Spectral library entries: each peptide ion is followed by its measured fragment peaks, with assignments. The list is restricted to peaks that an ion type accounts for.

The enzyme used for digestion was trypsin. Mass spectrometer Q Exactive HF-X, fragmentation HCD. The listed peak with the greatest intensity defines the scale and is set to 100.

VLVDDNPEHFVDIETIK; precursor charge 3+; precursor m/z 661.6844
110.073 5 immonium H
120.082 4 immonium F
129.104 8 y1-H2O
130.088 6 y1-NH3
147.115 14 y1
185.167 100 a2
187.110 2 int VD-CO
213.162 53 b2
215.105 3 int VD
227.105 2 int PE
260.201 8 y2
312.232 2 b3
330.134 2 int VDD
345.108 3 int DDN
361.249 9 y3
364.163 2 int PEH
444.177 4 int VDDN
490.293 5 y4
551.308 6 y9++
603.378 10 y5
664.356 15 y11++
712.867 2 y12-NH3++
718.408 6 y6
721.379 9 y12++
778.893 11 y13++
817.477 7 y7
827.897 3 y14-NH3++
836.407 26 y14++
876.941 3 y15-H2O++
877.435 5 y15-NH3++
885.942 51 y15++
942.486 11 y16++
964.546 10 y8
1101.606 8 y9
1230.648 2 y10
1327.705 6 y11
Match confidence: 99%

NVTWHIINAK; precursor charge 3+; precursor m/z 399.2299
110.073 22 immonium H
129.104 77 y1-H2O
130.088 49 y1-NH3
147.115 100 y1
159.094 13 immonium W
186.126 62 a2
201.126 11 y2-NH3
218.153 13 y2
332.196 21 y3
348.218 48 y6++
425.198 14 int TWH
432.742 12 b7++
441.258 20 y7++
445.282 32 y4
491.783 20 y8++
558.369 29 y5
695.429 33 y6
Match confidence: 99%